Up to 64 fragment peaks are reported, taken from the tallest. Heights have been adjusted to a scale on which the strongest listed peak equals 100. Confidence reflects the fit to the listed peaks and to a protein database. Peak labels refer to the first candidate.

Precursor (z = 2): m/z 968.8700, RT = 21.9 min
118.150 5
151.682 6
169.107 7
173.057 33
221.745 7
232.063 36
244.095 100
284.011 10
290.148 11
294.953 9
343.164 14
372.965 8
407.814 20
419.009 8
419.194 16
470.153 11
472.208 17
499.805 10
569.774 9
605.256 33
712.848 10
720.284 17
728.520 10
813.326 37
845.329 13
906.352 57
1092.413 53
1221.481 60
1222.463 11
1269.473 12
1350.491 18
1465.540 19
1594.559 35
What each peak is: 173.057 [b2+]; 244.095 [b3+]; 290.148 [y2+]; 343.164 [b4+]; 419.194 [y3+]; 472.208 [b5+]; 605.256 [y5+]; 720.284 [y6+]; 845.329 [b8+]; 906.352 [y8+]; 1092.413 [y10+]; 1350.491 [y12+]; 1465.540 [y13+]; 1594.559 [y14+]
Best candidate: DGAVEDEEGEGEDGEERD (99%)
Monoisotopic mass: 1935.7090 Da | Mass error: +8.5 ppm | Matched intensity: 60% | Organism: Homo sapiens | Observed mass: 1935.725 Da

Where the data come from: The sample originates from Homo sapiens. Fragmentation technique: HCD.